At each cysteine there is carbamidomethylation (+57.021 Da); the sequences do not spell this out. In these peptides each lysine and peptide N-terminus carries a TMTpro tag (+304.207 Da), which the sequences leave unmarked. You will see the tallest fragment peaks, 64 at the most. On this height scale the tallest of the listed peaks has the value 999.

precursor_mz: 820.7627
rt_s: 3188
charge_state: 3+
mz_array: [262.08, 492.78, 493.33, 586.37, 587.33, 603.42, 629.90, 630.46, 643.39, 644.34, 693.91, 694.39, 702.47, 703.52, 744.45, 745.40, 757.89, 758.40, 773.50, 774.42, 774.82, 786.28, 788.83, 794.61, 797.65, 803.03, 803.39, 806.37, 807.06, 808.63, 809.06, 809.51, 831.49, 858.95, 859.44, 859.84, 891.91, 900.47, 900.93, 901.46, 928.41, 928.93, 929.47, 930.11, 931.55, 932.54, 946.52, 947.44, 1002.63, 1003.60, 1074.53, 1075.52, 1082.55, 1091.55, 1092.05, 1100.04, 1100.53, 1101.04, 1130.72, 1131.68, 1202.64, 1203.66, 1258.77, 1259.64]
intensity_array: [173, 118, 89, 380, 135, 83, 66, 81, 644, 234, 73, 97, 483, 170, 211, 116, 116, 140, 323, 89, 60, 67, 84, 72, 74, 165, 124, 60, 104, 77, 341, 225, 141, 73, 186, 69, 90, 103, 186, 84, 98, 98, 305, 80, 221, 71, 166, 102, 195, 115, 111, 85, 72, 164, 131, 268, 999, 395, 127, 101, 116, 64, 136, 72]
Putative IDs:
1. ANLVAGTAQQQQDSTGPQVSR (confidence 0.99)
Chemical formula: C95[13C]7H171N31[15N]2O37
Mass error: -1.1 ppm
Matched intensity: 65%
Backbone bonds with an ion: 14 of 20
Protein match: histidine kinase (KY5_5722c, A0A291QG21)
Peak labels: 262.08 y2, 586.37 y5, 587.33 y5 iso1, 603.42 b3, 629.90 b10++, 643.39 y6, 644.34 y6 iso1, 693.91 b11++, 702.47 b4, 703.52 b4 iso1, 744.45 y7, 745.40 y7 iso1, 758.40 b12++, 773.50 b5, 774.42 b5 iso1, 806.37 b13-H2O++, 831.49 y8, 859.44 b14++, 900.47 b15-H2O++, 929.47 y18++, 931.55 b7, 932.54 b7 iso1, 946.52 y9, 947.44 y9 iso1, 1002.63 b8, 1003.60 b8 iso1, 1074.53 y10, 1075.52 y10 iso1, 1100.53 b19++, 1130.72 b9, 1131.68 b9 iso1, 1202.64 y11, 1203.66 y11 iso1, 1258.77 b10, 1259.64 b10 iso1

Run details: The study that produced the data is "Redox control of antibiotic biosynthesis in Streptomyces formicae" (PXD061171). Biological source: Streptomyces formicae. The sample: material: whole-cell biomass; medium: SFM agar; time: 5 days growth. The proteins were cleaved with trypsin. Spectra were acquired by CID fragmentation; the instrument was Orbitrap Eclipse. Low-resolution MS/MS; allow 0.5 m/z on fragment masses.